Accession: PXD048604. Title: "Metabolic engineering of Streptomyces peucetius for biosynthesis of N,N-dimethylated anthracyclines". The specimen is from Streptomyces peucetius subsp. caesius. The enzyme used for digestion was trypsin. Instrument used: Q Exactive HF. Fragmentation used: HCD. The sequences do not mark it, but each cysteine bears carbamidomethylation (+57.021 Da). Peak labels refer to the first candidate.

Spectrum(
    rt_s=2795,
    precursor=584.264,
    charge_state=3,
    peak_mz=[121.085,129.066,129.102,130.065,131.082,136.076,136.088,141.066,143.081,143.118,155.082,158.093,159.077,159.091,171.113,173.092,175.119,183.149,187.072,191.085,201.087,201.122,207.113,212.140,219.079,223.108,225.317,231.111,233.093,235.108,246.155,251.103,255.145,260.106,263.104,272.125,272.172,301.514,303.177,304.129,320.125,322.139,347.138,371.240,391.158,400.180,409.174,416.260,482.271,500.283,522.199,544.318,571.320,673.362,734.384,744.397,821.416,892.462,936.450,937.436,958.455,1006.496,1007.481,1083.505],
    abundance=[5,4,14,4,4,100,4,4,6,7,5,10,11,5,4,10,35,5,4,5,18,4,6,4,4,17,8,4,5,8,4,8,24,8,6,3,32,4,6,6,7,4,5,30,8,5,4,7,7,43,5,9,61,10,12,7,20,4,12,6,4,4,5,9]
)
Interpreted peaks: 175.12 (y1 +R); 272.17 (y2 +P); 371.24 (y3 +V); 500.28 (y4 +E); 571.32 (y5 +A); 734.38 (y6 +Y); 821.42 (y7 +S); 936.45 (y8 +D); 1083.51 (y9 +F); 159.08 (b2 +AS); 322.14 (b3 +Y); 409.17 (b4 +S); 158.09 (y1-NH3); 255.15 (y2-NH3); 482.27 (y4-H2O); 141.07 (b2-H2O); 304.13 (b3-H2O); 391.16 (b4-H2O); 522.20 (b5-H2O); 131.08 (a2); 191.09 (internal SM-CO); 207.11 (internal YA-CO); 219.08 (internal SM); 223.11 (internal SY-CO); 233.09 (internal SY-H2O); 235.11 (internal YA); 251.10 (internal SY); 260.11 (internal MQ); 263.10 (internal FD); 347.14 (internal SMQ); 136.08 (imm Y)
First choice: ASYSMQFDSYAEVPR (confidence 0.99)
Chemical formula: C77H111N19O26S
Monoisotopic mass: 1749.7668 Da
Share of listed intensity explained: 72%
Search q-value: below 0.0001
Protein match: Elongation factor G (fusA, A0ABY6IAE1)
Position in protein: 681-695
Species: Streptomyces peucetius
Observed mass: 1749.770 Da
Residues whose order the peaks leave open: A1-S2, M5-Q6
Looks chimeric with: AEAGGVDAADFAEQLQR, 3+, precursor 583.28. Ions: 201.09 (b2); 272.13 (b3); 303.18 (y2); 416.26 (y3); 544.32 (y4); 673.36 (y5); 744.40 (y6); 1006.50 (y8)